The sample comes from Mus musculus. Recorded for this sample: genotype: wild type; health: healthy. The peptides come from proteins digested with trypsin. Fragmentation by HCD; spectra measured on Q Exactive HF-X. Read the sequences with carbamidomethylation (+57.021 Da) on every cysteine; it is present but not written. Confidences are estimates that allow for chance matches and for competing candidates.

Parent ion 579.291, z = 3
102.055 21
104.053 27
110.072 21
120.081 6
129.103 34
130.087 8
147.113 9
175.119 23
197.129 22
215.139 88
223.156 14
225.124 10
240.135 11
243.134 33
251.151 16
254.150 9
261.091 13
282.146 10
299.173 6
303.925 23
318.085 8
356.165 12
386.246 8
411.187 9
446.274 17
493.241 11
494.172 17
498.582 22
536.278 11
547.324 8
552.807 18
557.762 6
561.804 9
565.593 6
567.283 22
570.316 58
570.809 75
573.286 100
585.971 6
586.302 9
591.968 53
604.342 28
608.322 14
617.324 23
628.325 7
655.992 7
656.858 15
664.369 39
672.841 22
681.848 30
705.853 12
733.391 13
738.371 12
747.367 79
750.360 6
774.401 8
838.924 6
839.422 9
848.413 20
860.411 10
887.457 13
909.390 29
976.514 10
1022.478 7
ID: ELMEEKKDEGTGTLR, probability 0.99
PTMs: none | Monoisotopic mass: 1734.8458 Da | Explained intensity: 51% | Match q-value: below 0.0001 | Protein: Talin-1 (Tln1, P26039) | Protein positions: 132-146 | Measured neutral mass: 1734.851 Da | Residues the ladder does not order: G12-L14
Identified fragments: a1 at 102.06, Imm-M at 104.05, y1 at 175.12, a2 at 215.14, b2-H2O at 225.12, b2 at 243.13, internal-ME at 261.09, b3-H2O at 356.17, y4 at 446.27, b8-H2O++ at 493.24, y13+++ at 498.58, y14+++ at 536.28, y5 at 547.32, y10++ at 552.81, b9-H2O++ at 557.76, precursor-H2O+++ at 573.29, y6 at 604.34, y11-H2O++ at 608.32, y11++ at 617.32, y12-H2O++ at 672.84, y12++ at 681.85, y7 at 733.39, y13-H2O++ at 738.37, y13++ at 747.37, y8 at 848.41, y9 at 976.51